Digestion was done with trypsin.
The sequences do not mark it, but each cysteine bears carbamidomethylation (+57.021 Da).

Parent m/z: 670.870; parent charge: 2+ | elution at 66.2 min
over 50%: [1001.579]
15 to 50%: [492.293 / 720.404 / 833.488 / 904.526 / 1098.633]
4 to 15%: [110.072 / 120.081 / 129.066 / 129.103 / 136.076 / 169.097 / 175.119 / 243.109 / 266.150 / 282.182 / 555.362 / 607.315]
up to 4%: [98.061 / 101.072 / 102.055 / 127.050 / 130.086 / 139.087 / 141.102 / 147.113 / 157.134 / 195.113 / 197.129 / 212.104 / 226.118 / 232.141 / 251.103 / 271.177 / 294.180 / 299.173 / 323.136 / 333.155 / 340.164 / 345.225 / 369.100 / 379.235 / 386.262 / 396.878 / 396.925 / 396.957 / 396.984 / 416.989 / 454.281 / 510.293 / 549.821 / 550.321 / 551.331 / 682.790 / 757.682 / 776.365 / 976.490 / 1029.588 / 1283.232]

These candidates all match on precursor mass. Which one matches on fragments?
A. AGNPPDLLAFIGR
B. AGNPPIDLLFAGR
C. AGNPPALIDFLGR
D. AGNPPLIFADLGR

C fits best.

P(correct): 99%
Peak labels: 101.072 (a2+), 120.081 (F immonium), 129.066 (b2+), 141.102 (internal-PA-CO), 169.097 (internal-PA), 175.119 (y1+), 195.113 (internal-PP), 212.104 (internal-NP), 232.141 (y2+), 243.109 (b3+), 266.150 (internal-PPA), 282.182 (internal-PAL), 323.136 (b4-NH3+), 340.164 (b4+), 345.225 (y3+), 379.235 (internal-PPAL), 492.293 (y4+), 510.293 (internal-PALID), 549.821 (y10++), 607.315 (y5+), 720.404 (y6+), 833.488 (y7+), 904.526 (y8+), 1001.579 (y9+), 1098.633 (y10+)